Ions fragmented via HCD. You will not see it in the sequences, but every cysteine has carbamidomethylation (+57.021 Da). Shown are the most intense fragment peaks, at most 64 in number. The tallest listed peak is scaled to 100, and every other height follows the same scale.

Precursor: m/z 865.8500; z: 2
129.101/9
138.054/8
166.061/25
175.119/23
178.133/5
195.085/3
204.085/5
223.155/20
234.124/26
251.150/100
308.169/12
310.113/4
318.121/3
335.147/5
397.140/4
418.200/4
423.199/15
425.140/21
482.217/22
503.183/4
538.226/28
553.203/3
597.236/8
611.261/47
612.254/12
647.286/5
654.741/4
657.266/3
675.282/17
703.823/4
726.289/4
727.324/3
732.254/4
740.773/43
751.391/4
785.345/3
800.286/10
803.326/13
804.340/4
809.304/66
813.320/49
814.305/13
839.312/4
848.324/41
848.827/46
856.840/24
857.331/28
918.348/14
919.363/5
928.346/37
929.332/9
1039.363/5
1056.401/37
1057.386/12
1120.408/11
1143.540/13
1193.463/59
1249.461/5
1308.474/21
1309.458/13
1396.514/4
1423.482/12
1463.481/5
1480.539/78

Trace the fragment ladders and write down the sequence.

Neutral precursor mass: 1729.685 Da, from m/z 865.8500 at charge 2+.

y series, C-terminal residue first, counted from water plus a proton (19.018):
y1 175.119: +156.101 = R
y2 335.147: +160.028 = C(+57.02)
y3 482.217: +147.070 = F
y4 611.261: +129.044 = E
y5 726.289: +115.028 = D
y6 813.320: +87.031 = S
y7 928.346: +115.026 = D
y8 1056.401: +128.055 = Q
y9 1193.463: +137.062 = H
y10 1308.474: +115.011 = D
y12 1480.539: +172.065 = tentatively A + T, or D + G, order unknown
Between the last y ion and the whole peptide (MH+): 250.15 = tentatively H + L/I, order unknown

b series, N-terminal residue first, counted from a proton (1.007):
b2 251.150: +250.143 = tentatively H + L/I, order unknown
b3 308.169: +57.019 = G
b4 423.199: +115.030 = D
b5 538.226: +115.027 = D
b6 675.282: +137.056 = H
b(n) 1249.461: +574.179 = unidentified residues
Difference between MH+ less water and the last b ion: 463.22 = unidentified residues

Combined: <250.143>GDDHQDSDEFCR. These steps give only the mass of each gap.

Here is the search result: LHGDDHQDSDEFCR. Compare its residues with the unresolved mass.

250.143 = LH (calculated 250.143)
The peptide's calculated mass is 1729.675 Da.

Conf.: confident, 99%
What each peak is: {"175.119": "y1", "195.085": "int(HG)", "223.155": "a2", "251.150": "b2", "308.169": "b3", "310.113": "int(HGD)", "318.121": "y2-NH3", "335.147": "y2", "423.199": "b4", "425.140": "int(HGDD)", "482.217": "y3", "538.226": "b5", "597.236": "y9++", "611.261": "y4", "647.286": "a6", "654.741": "y10++", "657.266": "b6-H2O", "675.282": "b6", "726.289": "y5", "732.254": "y12-NH3++", "740.773": "y12++", "800.286": "y13-H2O++", "809.304": "y13++", "813.320": "y6", "856.840": "parent-H2O++", "857.331": "parent-NH3++", "928.346": "y7", "1056.401": "y8", "1193.463": "y9", "1249.461": "b11", "1308.474": "y10", "1480.539": "y12"}